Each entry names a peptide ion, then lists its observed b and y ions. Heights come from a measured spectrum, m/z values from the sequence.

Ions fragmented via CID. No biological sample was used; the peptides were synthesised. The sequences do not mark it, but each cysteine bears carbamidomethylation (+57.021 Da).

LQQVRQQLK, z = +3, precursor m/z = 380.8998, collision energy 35
130.602 4 y2++
147.113 4 y1
242.150 15 b2
258.661 1 y4++
260.197 1 y2
313.193 2 b5++
336.711 4 y5++
386.245 3 y6++
441.251 11 b7++
450.275 100 y7++
497.793 9 b8++
514.304 76 y8++
516.314 1 y4
753.437 1 b6

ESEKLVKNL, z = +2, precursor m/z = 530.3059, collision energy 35
217.082 3 b2
246.145 37 y2
293.700 2 y5++
346.124 4 b3
357.747 25 y6++
374.240 47 y3
407.737 8 b7++
422.269 7 y7++
464.759 95 b8++
465.785 68 y8++
473.308 100 y4
474.219 21 b4
586.392 20 y5
587.304 15 b5
686.372 47 b6
714.487 16 y6
814.467 40 b7
843.530 7 y7
928.510 4 b8
930.562 2 y8

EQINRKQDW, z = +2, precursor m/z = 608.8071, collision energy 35
205.097 4 y1
258.108 4 b2
320.124 6 y2
423.714 2 y6++
448.183 4 y3
449.249 14 b7++
480.257 10 y7++
506.762 100 b8++
544.286 14 y8++
576.278 10 y4
641.337 4 b5
732.379 4 y5
769.432 16 b6
846.422 12 y6
897.490 6 b7
959.506 10 y7
1012.517 2 b8

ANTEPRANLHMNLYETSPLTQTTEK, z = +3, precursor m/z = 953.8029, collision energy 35
335.169 3 b6++
354.182 1 y6++
377.203 4 y3
410.724 4 y7++
416.178 3 b4
427.709 3 b8++
459.251 6 y8++
478.251 7 y4
484.251 7 b9++
502.767 3 y9++
513.230 4 b5
552.781 22 b10++
553.290 18 y10++
606.309 7 y5
617.812 3 y11++
618.301 19 b11++
669.331 8 b6
675.323 93 b12++
699.343 6 y12++
707.357 15 y6
731.865 53 b13++
740.369 12 b7
755.885 12 y13++
813.396 64 b14++
820.441 11 y7
854.411 15 b8
877.918 100 b15++
917.494 86 y8
928.441 46 b16++
946.957 6 y16++
967.496 19 b9
971.957 22 b17++
1003.499 6 y17++
1004.526 47 y9
1020.484 7 b18++
1060.520 11 y18++
1077.026 10 b19++
1096.039 4 y19++
1104.554 22 b10
1105.573 58 y10
1127.550 6 b20++
1174.089 6 y20++
1191.579 12 b21++
1222.616 15 y21++
1234.616 46 y11
1235.595 38 b11
1242.103 8 b22++
1287.137 8 y22++
1292.627 14 b23++
1337.661 6 y23++
1349.638 6 b12
1357.148 12 b24++
1394.682 4 y24++
1397.679 46 y12
1462.722 6 b13
1510.764 12 y13
1624.807 8 y14
1625.785 11 b14
1755.847 3 y15

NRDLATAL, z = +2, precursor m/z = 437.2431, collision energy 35
132.102 16 y1
203.139 37 y2
271.151 3 b2
304.187 23 y3
336.177 5 b6++
371.696 98 b7++
375.224 10 y4
380.222 8 y7++
499.262 15 b4
570.299 40 b5
603.335 3 y6
671.347 71 b6
742.384 100 b7

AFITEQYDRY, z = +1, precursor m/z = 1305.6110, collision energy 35
433.245 2 b4
453.209 4 y3
562.287 6 b5
616.273 6 y4
690.346 8 b6
744.331 99 y5
853.409 13 b7
873.374 11 y6
968.436 7 b8
974.421 11 y7
1087.505 16 y8
1124.537 100 b9
1234.574 5 y9

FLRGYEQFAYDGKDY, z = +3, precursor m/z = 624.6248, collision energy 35
182.081 5 y1
297.108 8 y2
380.661 10 y6++
383.698 2 b6++
416.180 12 y7++
417.261 5 b3
425.203 8 y3
447.727 18 b7++
482.225 22 y4
489.714 20 y8++
521.261 27 b8++
553.743 15 y9++
556.780 50 b9++
597.251 67 y5
637.346 5 b5
638.311 32 b10++
695.825 12 b11++
724.336 12 b12++
760.315 100 y6
766.388 12 b6
788.383 22 b13++
806.357 35 y13++
831.352 35 y7
845.897 60 b14++
894.447 15 b7
978.420 8 y8
1041.515 5 b8
1112.552 8 b9